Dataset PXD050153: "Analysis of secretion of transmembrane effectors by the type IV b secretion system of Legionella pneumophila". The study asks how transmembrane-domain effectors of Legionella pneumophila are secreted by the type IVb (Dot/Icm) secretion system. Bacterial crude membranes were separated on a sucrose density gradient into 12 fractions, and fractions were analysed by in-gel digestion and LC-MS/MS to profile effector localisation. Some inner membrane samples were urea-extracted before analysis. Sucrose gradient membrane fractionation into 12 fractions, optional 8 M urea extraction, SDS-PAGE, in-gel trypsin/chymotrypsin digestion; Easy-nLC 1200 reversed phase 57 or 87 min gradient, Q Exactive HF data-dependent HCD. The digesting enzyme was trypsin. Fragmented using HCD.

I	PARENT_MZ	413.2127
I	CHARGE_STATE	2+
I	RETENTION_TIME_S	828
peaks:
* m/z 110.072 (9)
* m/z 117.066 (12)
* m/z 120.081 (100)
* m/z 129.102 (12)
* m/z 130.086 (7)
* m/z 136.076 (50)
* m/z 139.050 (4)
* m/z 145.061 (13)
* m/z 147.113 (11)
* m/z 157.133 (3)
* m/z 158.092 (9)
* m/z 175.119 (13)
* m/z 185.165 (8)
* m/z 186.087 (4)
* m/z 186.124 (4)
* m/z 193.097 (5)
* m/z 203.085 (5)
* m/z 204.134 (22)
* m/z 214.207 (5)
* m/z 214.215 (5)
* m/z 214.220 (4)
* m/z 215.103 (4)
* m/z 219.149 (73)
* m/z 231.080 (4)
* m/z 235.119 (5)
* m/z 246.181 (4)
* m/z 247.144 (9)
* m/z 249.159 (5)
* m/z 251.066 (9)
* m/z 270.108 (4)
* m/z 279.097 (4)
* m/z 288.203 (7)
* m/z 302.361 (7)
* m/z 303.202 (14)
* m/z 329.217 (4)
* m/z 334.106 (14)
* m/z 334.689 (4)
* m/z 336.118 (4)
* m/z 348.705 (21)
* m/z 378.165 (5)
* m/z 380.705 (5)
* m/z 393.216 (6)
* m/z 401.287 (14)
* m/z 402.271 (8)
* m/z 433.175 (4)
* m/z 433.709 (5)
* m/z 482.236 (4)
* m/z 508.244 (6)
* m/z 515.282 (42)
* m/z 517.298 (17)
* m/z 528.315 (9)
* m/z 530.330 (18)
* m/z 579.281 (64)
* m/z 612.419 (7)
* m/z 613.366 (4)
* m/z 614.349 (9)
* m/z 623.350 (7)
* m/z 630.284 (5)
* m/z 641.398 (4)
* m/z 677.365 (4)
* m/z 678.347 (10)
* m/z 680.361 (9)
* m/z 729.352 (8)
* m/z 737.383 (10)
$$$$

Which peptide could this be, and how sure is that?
{"FVADM(+15.99)VK": 0.99}

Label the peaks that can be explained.
- 120.081: imm(F)
- 129.102: y1-18
- 130.086: y1-17
- 147.113: y1
- 219.149: a2
- 246.181: y2
- 247.144: b2
- 329.217: y3-64
- 334.106: internal ADM(+15.99)
- 393.216: y3
- 433.175: internal VADM(+15.99)
- 508.244: y4
- 515.282: y5-64
- 579.281: y5
- 614.349: y6-64
- 678.347: y6